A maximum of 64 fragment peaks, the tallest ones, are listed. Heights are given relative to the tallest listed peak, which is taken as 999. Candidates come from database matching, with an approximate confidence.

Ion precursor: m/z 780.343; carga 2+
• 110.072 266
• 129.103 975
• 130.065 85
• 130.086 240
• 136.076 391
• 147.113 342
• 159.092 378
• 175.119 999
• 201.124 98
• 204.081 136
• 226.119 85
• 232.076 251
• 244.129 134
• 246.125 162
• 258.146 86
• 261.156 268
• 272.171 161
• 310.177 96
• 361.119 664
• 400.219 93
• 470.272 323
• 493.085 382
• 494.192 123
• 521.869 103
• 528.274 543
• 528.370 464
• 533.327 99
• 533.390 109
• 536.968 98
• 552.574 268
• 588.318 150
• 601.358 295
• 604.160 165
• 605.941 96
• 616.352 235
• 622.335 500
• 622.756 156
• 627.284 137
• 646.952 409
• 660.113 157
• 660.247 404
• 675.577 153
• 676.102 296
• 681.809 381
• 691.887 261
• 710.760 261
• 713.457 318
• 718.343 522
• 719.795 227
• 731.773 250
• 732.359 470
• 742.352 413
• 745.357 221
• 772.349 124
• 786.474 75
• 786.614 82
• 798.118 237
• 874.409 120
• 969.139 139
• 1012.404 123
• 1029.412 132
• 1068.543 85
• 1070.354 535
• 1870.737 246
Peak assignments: 129.103 -> y_1-H2O, 130.086 -> y_1-NH3, 136.076 -> immonium Y, 147.113 -> y_1, 204.081 -> a_2, 232.076 -> b_2, 258.146 -> y_2-NH3, 361.119 -> b_3, 1068.543 -> y_10
Suggested sequence: C(+57.02)AEMYASSGQTVQK
Certainty: 0.90
Lower-ranked matches: n/a
PTMs: carbamidomethylation on C1 | Chemical formula: C63H102N18O24S2 | Protein's organism: Trypanosoma brucei | Residues the ladder does not order: C1-A2, Y5-Q13

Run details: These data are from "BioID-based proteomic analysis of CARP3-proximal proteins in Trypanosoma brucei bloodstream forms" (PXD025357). The origin of the sample is Trypanosoma brucei. Conditions of this sample: material: cells; time: bloodstream form. Peptides were produced with trypsin as the protease. The instrument was Q Exactive. Note that fragments of known charge are reported as if singly charged.